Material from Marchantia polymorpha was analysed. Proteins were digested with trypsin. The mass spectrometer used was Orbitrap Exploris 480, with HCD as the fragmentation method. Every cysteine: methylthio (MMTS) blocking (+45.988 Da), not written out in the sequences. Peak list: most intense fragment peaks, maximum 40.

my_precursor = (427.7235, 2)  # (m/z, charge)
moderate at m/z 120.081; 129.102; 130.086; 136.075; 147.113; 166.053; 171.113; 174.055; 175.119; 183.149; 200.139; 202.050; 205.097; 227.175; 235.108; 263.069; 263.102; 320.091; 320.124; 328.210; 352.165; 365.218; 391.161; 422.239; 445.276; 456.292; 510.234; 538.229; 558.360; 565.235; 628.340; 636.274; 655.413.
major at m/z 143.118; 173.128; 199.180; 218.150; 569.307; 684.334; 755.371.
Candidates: {"VADFGFAK": "near certain"}
PTMs: none
Error: -1.1 ppm
Intensity explained: 59%
Residues whose order the peaks leave open: none
Fragment assignments:
y1+ 147.113
y2+ 218.150
y3+ 365.218
y4+ 422.239
y5+ 569.307
y6+ 684.334
y7+ 755.371
b2+ 171.113
y1-H2O+ 129.102
y1-NH3+ 130.086
y2-H2O+ 200.139
a2+ 143.118
FG internal 205.097
DF-CO internal 235.108
DF internal 263.102
DFG internal 320.124
FGF internal 352.165
ADFG internal 391.161
imm. F 120.081